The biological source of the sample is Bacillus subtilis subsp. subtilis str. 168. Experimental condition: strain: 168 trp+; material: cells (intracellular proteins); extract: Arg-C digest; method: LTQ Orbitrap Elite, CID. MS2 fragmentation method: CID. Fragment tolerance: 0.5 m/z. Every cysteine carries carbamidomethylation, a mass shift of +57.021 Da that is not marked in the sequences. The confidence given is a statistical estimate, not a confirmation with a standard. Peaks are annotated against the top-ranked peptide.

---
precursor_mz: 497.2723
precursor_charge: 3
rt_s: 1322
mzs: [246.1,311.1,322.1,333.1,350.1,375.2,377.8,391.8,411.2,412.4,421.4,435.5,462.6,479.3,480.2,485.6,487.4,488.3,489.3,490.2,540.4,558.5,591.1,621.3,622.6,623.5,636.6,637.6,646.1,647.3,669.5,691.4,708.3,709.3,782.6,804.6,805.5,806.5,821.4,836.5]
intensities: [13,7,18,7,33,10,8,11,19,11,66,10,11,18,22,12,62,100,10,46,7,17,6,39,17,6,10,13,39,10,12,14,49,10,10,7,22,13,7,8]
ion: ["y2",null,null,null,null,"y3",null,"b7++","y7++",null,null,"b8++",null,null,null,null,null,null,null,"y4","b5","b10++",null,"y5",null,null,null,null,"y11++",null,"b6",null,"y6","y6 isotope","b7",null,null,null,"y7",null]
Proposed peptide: AKKVIELSMDEAR
Confidence: firm
Molecular formula: C63H112N18O21S
Calculated mass: 1488.7970 Da
Precursor mass error: -1.3 ppm
Matched intensity: 37%
Cleavages seen: 8 of 12
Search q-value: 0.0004
From protein: Negative regulator of genetic competence ClpC/MecB (clpC, P37571)
Position in protein: 84-96
Neutral mass: 1488.795 Da